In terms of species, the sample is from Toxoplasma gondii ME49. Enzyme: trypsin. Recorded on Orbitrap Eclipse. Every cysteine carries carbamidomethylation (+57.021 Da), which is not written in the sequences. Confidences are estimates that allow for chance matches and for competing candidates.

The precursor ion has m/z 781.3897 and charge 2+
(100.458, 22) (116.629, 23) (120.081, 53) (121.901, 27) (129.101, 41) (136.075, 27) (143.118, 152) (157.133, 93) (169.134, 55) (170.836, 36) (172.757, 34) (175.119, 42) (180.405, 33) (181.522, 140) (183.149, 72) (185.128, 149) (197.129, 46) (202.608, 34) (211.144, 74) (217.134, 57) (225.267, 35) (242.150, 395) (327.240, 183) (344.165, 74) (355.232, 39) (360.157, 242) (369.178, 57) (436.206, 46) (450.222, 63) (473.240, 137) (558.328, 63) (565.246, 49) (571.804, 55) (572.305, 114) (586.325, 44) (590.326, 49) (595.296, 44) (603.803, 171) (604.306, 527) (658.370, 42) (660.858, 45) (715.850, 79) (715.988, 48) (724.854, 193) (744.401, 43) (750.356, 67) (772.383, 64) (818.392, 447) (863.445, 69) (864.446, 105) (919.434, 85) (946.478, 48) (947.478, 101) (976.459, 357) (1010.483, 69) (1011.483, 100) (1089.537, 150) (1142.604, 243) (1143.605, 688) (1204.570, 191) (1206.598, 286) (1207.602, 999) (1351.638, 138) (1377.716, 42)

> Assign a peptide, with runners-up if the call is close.
LPFDLGTPGVDSSEK
Assignment confidence: 99%

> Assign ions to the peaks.
450.222: y4+, 565.246: y5+, 818.392: y8+, 919.434: y9+, 976.459: y10+, 1089.537: y11+, 1204.570: y12+, 1351.638: y13+, 724.854: y14++, 211.144: b2+, 473.240: b4+, 586.325: b5+, 744.401: b7+, 129.101: y1-H2O+, 715.850: y14-H2O++, 183.149: a2+, 558.328: a5+, 772.383: prec-H2O++, 360.157: int(PFD), 369.178: int(PGVD), 120.081: imm(F)
Looks chimeric with: ALGIPVM(+15.99)LCSTAGVR, 2+, precursor 780.91. Ions: 175.119: y1+, 185.128: b2+, 242.150: b3+, 355.232: b4+, 590.326: y6+, 750.356: y7+, 863.445: y8+, 1010.483: y9+, 1206.598: y11+